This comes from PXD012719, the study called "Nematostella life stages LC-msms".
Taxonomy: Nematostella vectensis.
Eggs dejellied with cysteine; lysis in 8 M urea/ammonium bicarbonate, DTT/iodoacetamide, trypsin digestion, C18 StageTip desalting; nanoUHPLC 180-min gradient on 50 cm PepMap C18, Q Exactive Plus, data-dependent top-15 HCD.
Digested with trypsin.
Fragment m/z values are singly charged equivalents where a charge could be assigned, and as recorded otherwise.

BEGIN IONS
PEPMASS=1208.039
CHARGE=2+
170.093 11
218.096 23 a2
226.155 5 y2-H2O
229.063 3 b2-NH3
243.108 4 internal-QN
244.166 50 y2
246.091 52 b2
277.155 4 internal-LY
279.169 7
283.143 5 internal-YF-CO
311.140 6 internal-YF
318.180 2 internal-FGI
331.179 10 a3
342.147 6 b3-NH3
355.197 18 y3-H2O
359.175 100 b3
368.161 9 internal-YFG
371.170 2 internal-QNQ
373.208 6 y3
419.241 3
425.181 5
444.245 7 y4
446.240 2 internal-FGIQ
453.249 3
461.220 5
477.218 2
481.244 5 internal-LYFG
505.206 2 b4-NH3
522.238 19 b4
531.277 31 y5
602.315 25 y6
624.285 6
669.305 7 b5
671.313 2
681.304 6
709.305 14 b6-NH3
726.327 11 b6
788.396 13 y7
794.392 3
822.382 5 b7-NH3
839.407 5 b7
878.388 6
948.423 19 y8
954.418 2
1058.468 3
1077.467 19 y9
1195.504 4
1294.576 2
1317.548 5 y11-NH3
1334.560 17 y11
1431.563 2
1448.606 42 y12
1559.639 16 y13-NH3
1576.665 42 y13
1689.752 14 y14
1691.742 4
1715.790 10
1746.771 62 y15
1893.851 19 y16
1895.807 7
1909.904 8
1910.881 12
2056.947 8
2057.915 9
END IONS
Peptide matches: {"NMLYFGIQNQEEC(+57.02)WASAEPK": "99%"}
Monoisotopic mass: 2414.0671 Da; Bond coverage: 16 of 19; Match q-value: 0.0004; Protein: Uncharacterized protein (NEMVEDRAFT_v1g208719, A7S971); Order not shown by the fragments: N1-M2, Q10-E11, P19-K20